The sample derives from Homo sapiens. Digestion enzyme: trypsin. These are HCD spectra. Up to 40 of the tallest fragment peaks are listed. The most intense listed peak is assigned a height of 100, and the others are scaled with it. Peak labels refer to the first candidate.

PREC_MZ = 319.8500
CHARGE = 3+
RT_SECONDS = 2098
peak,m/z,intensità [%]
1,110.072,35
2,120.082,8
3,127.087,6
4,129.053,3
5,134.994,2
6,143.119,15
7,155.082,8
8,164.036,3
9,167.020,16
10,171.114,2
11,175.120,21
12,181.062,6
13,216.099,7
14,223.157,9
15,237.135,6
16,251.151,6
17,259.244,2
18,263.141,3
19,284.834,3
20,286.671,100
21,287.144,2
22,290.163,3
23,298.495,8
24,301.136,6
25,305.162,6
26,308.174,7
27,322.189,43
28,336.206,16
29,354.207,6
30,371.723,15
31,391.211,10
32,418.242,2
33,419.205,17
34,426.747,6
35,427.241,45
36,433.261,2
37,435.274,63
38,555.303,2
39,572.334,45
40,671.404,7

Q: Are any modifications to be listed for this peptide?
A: No, none to report.

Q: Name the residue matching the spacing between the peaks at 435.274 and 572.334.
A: The residue mass of histidine (H) is 137.059, which matches the gap of 137.060.

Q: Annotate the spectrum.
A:
175.120: y_1
322.189: y_2
435.274: y_3
572.334: y_4
286.671: y_4^2
671.404: y_5
336.206: y_5^2
371.723: y_6^2
216.099: b_2
305.162: y_2-NH3
555.303: y_4-NH3
427.241: y_7-NH3^2
143.119: int(AV-CO)
171.114: int(AV)
223.157: int(HI-CO)
237.135: int(VH)
251.151: int(HI)
308.174: int(AVH)
110.072: immonium H
120.082: immonium F

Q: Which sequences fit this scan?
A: {"SQAVHIFR": "99%"}

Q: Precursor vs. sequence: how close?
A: Compared with the calculated m/z (319.8470), the error amounts to +9.3 ppm.

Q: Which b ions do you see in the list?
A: b2.

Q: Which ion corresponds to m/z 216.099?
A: The peak at m/z 216.099 belongs to b_2, i.e. the first 2 residues (SQ), charge 1+.